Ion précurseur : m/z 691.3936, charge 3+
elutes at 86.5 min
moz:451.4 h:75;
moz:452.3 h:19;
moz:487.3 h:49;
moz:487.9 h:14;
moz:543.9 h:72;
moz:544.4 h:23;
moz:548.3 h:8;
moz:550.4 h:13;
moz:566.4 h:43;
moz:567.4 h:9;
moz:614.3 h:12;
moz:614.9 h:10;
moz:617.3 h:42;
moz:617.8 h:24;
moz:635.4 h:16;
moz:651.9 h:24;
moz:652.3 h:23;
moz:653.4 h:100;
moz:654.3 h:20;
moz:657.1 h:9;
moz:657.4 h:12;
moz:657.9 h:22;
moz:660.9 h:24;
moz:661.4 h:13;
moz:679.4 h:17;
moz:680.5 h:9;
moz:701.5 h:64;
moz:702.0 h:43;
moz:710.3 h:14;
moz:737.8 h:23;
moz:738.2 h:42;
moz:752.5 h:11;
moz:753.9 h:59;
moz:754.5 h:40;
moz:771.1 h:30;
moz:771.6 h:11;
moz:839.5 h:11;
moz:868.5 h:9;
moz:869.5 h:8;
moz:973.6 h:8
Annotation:
451.4 y1
452.3 y1 13C
487.3 b7²⁺
543.9 b8²⁺
550.4 y7²⁺
566.4 y2
567.4 y2 13C
617.3 b9²⁺
635.4 y3-H2O
653.4 y3
654.3 y3 13C
660.9 b10²⁺
661.4 b4
701.5 b11-H2O²⁺
710.3 b11²⁺
752.5 y4
753.9 b12²⁺
839.5 y5
973.6 b7
Call: [TMTpro]-MAPGQLALFSVSDK[TMTpro], near certain
Elemental formula: C81[13C]14H156N18[15N]4O26S | Error: -2.1 ppm | Share of listed intensity explained: 61% | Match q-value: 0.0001 | From protein: Bifunctional purine biosynthesis protein ATIC (ATIC, P31939) | Position in protein: 1-14 | Observed mass: 2071.159 Da | Order not shown by the fragments: M1-G4, Q5-A7

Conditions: This one is from Homo sapiens. Sample details: material: cultured cells; mixed conditions: mesothelioma patient-derived cell lines 7T, 8T, 13T and healthy primary control cells. Proteolysis: trypsin. Which instrument and fragmentation? Orbitrap Fusion Lumos and CID. Fragment masses are of low resolution, good to about 0.5 m/z.